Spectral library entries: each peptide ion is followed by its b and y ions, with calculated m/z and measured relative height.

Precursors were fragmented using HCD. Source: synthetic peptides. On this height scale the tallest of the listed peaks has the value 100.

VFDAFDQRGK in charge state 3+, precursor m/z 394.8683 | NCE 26
moz = 147.113 i = 7 id = y1, moz = 204.134 i = 1 id = y2, moz = 244.651 i = 8 id = y4^2, moz = 247.144 i = 8 id = b2, moz = 302.164 i = 3 id = y5^2, moz = 360.235 i = 4 id = y3, moz = 362.171 i = 3 id = b3, moz = 375.698 i = 38 id = y6^2,
moz = 411.217 i = 60 id = y7^2, moz = 468.730 i = 100 id = y8^2, moz = 488.294 i = 43 id = y4, moz = 542.265 i = 96 id = y9^2, moz = 603.321 i = 48 id = y5, moz = 750.389 i = 39 id = y6, moz = 821.426 i = 25 id = y7, moz = 936.453 i = 11 id = y8

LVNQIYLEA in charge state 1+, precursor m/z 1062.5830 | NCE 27
moz = 213.160 i = 10 id = b2, moz = 219.098 i = 3 id = y2, moz = 327.203 i = 16 id = b3, moz = 332.182 i = 3 id = y3, moz = 455.261 i = 100 id = b4, moz = 495.245 i = 4 id = y4, moz = 568.345 i = 71 id = b5, moz = 608.329 i = 4 id = y5,
moz = 731.409 i = 46 id = b6, moz = 736.388 i = 3 id = y6, moz = 844.493 i = 24 id = b7, moz = 973.535 i = 17 id = b8

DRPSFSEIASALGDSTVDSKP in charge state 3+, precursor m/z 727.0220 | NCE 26
moz = 116.071 i = 22 id = y1, moz = 244.166 i = 7 id = y2, moz = 331.198 i = 17 id = y3, moz = 410.185 i = 9 id = b7^2, moz = 446.225 i = 31 id = y4, moz = 466.727 i = 48 id = b8^2, moz = 502.246 i = 90 id = b9^2, moz = 545.762 i = 39 id = b10^2,
moz = 581.280 i = 35 id = b11^2, moz = 603.289 i = 12 id = b5, moz = 637.822 i = 25 id = b12^2, moz = 723.847 i = 12 id = b14^2, moz = 767.363 i = 8 id = b15^2, moz = 819.363 i = 68 id = b7, moz = 848.400 i = 27 id = y8, moz = 867.421 i = 11 id = b17^2,
moz = 905.421 i = 90 id = y9, moz = 932.447 i = 45 id = b8, moz = 1003.484 i = 38 id = b9, moz = 1018.505 i = 26 id = y10, moz = 1089.542 i = 17 id = y11, moz = 1090.516 i = 22 id = b10, moz = 1161.553 i = 100 id = b11, moz = 1176.574 i = 19 id = y12,
moz = 1274.638 i = 12 id = b12

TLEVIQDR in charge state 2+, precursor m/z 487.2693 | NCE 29
moz = 175.119 i = 9 id = y1, moz = 215.139 i = 49 id = b2, moz = 266.148 i = 3 id = y4^2, moz = 290.146 i = 4 id = y2, moz = 344.182 i = 21 id = b3, moz = 380.203 i = 1 id = y6^2, moz = 418.204 i = 17 id = y3, moz = 436.745 i = 3 id = y7^2,
moz = 443.250 i = 5 id = b4, moz = 531.289 i = 38 id = y4, moz = 556.334 i = 1 id = b5, moz = 630.357 i = 40 id = y5, moz = 759.400 i = 100 id = y6, moz = 872.484 i = 2 id = y7

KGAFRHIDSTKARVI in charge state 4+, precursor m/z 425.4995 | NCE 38
moz = 132.102 i = 4 id = y1, moz = 186.124 i = 2 id = b2, moz = 231.170 i = 4 id = y2, moz = 257.161 i = 2 id = b3, moz = 293.705 i = 6 id = y5^2, moz = 344.229 i = 4 id = y6^2, moz = 349.198 i = 3 id = b6^2, moz = 387.271 i = 10 id = y3,
moz = 387.745 i = 8 id = y7^2, moz = 405.740 i = 2 id = b7^2, moz = 445.259 i = 4 id = y8^2, moz = 458.309 i = 100 id = y4, moz = 463.254 i = 6 id = b8^2, moz = 505.291 i = 3 id = y13^3, moz = 506.770 i = 2 id = b9^2, moz = 524.299 i = 9 id = y14^3,
moz = 557.294 i = 2 id = b10^2, moz = 560.330 i = 1 id = b5, moz = 586.404 i = 41 id = y5, moz = 648.381 i = 3 id = y11^2, moz = 687.451 i = 8 id = y6, moz = 697.389 i = 2 id = b6, moz = 721.915 i = 5 id = y12^2, moz = 774.483 i = 16 id = y7,
moz = 889.510 i = 14 id = y8

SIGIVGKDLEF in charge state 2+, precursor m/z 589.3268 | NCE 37
moz = 166.086 i = 58 id = y1, moz = 201.123 i = 79 id = b2, moz = 258.145 i = 100 id = b3, moz = 295.129 i = 4 id = y2, moz = 371.229 i = 13 id = b4, moz = 470.297 i = 3 id = b5, moz = 527.319 i = 2 id = b6, moz = 651.335 i = 13 id = y5,
moz = 655.414 i = 8 id = b7, moz = 708.356 i = 35 id = y6, moz = 770.441 i = 14 id = b8, moz = 807.425 i = 38 id = y7, moz = 883.525 i = 7 id = b9, moz = 977.530 i = 20 id = y9, moz = 1012.567 i = 3 id = b10

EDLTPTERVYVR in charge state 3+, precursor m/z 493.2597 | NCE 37
moz = 175.119 i = 18 id = y1, moz = 245.077 i = 8 id = b2, moz = 274.187 i = 1 id = y2, moz = 346.714 i = 8 id = y5^2, moz = 411.235 i = 4 id = y6^2, moz = 437.251 i = 4 id = y3, moz = 461.759 i = 16 id = y7^2, moz = 510.285 i = 100 id = y8^2,
moz = 536.319 i = 5 id = y4, moz = 560.809 i = 20 id = y9^2, moz = 617.351 i = 14 id = y10^2, moz = 674.865 i = 5 id = y11^2, moz = 692.420 i = 1 id = y5, moz = 1019.563 i = 1 id = y8

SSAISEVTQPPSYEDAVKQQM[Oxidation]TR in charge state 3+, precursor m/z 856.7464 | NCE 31
moz = 175.071 i = 2 id = b2, moz = 175.119 i = 7 id = y1, moz = 246.108 i = 21 id = b3, moz = 359.193 i = 8 id = b4, moz = 446.225 i = 2 id = b5, moz = 551.261 i = 3 id = y4, moz = 575.267 i = 7 id = b6, moz = 674.336 i = 4 id = b7,
moz = 679.319 i = 5 id = y5, moz = 775.383 i = 3 id = b8, moz = 784.872 i = 7 id = y13^2, moz = 807.414 i = 4 id = y6, moz = 833.399 i = 100 id = y14^2, moz = 977.520 i = 6 id = y8, moz = 997.486 i = 3 id = y17^2, moz = 1105.523 i = 3 id = y19^2,
moz = 1221.589 i = 3 id = y10, moz = 1665.790 i = 5 id = y14

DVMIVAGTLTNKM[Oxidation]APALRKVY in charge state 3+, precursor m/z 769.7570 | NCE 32
moz = 182.081 i = 14 id = y1, moz = 215.103 i = 64 id = b2, moz = 346.143 i = 89 id = b3, moz = 409.245 i = 4 id = y3, moz = 423.763 i = 3 id = y7^2, moz = 459.227 i = 35 id = b4, moz = 558.296 i = 11 id = b5, moz = 565.346 i = 5 id = y4,
moz = 596.847 i = 4 id = y10^2, moz = 629.333 i = 5 id = b6, moz = 653.869 i = 3 id = y11^2, moz = 704.392 i = 9 id = y12^2, moz = 811.458 i = 5 id = y14^2, moz = 839.969 i = 64 id = y15^2, moz = 846.520 i = 26 id = y7, moz = 875.488 i = 84 id = y16^2,
moz = 917.557 i = 13 id = y8, moz = 925.022 i = 100 id = y17^2, moz = 981.564 i = 32 id = y18^2, moz = 1047.084 i = 33 id = y19^2, moz = 1064.592 i = 12 id = y9

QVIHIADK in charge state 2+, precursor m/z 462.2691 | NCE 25
moz = 147.113 i = 37 id = y1, moz = 228.134 i = 34 id = b2, moz = 262.140 i = 25 id = y2, moz = 292.164 i = 30 id = y5^2, moz = 333.177 i = 37 id = y3, moz = 341.218 i = 6 id = b3, moz = 348.706 i = 20 id = y6^2, moz = 389.216 i = 2 id = b7^2,
moz = 398.240 i = 5 id = y7^2, moz = 446.261 i = 42 id = y4, moz = 478.277 i = 5 id = b4, moz = 583.320 i = 56 id = y5, moz = 591.361 i = 5 id = b5, moz = 662.398 i = 4 id = b6, moz = 696.404 i = 100 id = y6, moz = 777.425 i = 10 id = b7,
moz = 795.472 i = 9 id = y7

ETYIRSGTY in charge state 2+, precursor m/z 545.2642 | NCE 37
moz = 182.081 i = 84 id = y1, moz = 231.098 i = 8 id = b2, moz = 283.129 i = 13 id = y2, moz = 394.161 i = 2 id = b3, moz = 583.283 i = 79 id = y5, moz = 663.346 i = 4 id = b5, moz = 696.367 i = 100 id = y6, moz = 807.400 i = 4 id = b7,
moz = 859.431 i = 92 id = y7, moz = 960.479 i = 12 id = y8